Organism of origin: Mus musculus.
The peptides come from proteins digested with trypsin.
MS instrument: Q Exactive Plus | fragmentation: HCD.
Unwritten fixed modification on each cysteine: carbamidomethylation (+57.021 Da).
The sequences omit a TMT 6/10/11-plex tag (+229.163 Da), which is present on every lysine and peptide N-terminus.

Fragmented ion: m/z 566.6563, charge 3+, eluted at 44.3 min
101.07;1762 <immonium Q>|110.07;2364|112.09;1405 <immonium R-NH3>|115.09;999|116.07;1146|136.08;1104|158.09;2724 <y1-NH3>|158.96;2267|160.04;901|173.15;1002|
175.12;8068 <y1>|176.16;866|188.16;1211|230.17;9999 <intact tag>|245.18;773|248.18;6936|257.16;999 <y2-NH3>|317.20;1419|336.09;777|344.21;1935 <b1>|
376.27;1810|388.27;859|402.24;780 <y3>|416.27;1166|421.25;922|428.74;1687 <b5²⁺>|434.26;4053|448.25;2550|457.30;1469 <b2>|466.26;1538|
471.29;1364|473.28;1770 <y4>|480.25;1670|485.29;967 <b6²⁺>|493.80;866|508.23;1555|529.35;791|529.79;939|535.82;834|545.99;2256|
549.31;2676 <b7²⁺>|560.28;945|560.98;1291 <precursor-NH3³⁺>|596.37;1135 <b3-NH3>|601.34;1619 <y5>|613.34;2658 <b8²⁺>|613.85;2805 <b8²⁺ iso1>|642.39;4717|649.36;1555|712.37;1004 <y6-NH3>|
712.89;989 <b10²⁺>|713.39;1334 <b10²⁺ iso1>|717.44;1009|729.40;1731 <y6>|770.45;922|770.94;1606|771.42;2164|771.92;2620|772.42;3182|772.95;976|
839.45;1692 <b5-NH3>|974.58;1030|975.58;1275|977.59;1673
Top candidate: NIRENLQQAQVR (confident, 99%)
PTMs: only the fixed ones | Mass error: -3.8 ppm | Source protein: Immunity-related GTPase family M protein 3 (Igtp, Q9DCE9) | Position in protein: 222-233 | Organism: Mus musculus | Measured neutral mass: 1696.947 Da